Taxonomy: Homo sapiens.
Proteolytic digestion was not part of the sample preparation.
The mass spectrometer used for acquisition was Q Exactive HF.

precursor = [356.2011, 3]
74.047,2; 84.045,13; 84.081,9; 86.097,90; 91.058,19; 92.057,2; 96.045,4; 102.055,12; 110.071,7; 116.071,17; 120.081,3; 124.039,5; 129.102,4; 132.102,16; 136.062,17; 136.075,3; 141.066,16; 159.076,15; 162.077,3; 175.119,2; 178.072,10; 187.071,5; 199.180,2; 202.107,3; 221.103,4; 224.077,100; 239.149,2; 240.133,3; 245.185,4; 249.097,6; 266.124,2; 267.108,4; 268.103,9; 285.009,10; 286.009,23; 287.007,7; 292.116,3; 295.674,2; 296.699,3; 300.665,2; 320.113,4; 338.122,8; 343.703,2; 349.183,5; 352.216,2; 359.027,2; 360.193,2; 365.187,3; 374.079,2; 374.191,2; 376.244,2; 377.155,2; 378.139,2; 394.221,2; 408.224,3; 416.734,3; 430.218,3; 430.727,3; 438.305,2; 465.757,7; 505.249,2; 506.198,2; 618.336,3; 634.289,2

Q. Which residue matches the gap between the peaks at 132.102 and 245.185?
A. The distance between the peaks is 113.083, which fits the residue mass of leucine or isoleucine (L/I), 113.084.

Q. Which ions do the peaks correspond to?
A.
y1	132.102
y2	245.185
y6++	376.244
b2	187.071
a2	159.076
internal HQK	394.221
immonium E-H2O	84.045
immonium K-NH3	84.081
immonium L/I	86.097
immonium E	102.055
immonium H	110.071

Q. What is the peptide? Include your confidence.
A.
1. GEEHQKILL | 90%